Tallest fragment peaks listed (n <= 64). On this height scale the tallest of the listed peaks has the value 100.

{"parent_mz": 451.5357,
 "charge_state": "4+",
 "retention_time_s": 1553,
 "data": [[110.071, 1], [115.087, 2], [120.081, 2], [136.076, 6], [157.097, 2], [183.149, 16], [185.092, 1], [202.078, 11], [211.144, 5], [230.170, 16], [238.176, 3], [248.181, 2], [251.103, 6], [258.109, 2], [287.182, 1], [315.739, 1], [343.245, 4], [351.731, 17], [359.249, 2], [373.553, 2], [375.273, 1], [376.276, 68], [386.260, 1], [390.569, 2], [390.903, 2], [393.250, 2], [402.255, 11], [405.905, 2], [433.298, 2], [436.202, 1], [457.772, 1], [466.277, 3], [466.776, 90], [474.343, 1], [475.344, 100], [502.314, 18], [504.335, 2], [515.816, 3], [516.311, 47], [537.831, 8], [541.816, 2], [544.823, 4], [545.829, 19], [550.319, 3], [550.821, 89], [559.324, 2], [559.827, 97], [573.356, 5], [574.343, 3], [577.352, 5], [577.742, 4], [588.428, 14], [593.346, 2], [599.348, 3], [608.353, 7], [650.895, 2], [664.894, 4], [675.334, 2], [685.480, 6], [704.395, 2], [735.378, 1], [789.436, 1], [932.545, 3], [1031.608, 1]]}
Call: (tmt)-K(tmt)DTEVSPIVK(tmt)
Confidence in the match: firm
Not ruled out: nothing close
Calculated mass: 1802.1122 Da
Share of listed intensity explained: 81%
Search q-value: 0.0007
Order taken from the database: K1-D2
Assignments: {"y1": 376.276, "y2": 475.344, "y2(2+)": 238.176, "y3": 588.428, "y4": 685.480, "y4(2+)": 343.245, "b2(2+)": 351.731, "b3(2+)": 402.255, "b4": 932.545, "b4(2+)": 466.776, "b5": 1031.608, "b5(2+)": 516.311, "b6(2+)": 559.827, "b7(2+)": 608.353, "b8(2+)": 664.894, "y1-NH3": 359.249, "b3-H2O(2+)": 393.250, "b4-H2O(2+)": 457.772, "b6-H2O(2+)": 550.821, "b7-H2O(2+)": 599.348, "int SP-CO": 157.097, "int PI-CO": 183.149, "int SP": 185.092, "int PI": 211.144, "whole tag": 230.170}

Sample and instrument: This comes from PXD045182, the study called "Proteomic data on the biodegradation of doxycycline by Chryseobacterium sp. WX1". Sample origin: Chryseobacterium sp. P567. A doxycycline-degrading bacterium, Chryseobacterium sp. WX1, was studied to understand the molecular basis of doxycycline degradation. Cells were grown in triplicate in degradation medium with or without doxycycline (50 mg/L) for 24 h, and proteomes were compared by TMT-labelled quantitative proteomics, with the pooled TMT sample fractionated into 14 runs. Experimental condition: strain: WX1; material: cells; time: 24 h; medium: doxycycline degradation medium. The digesting enzyme was trypsin. Acquired on Orbitrap Exploris 480 with HCD.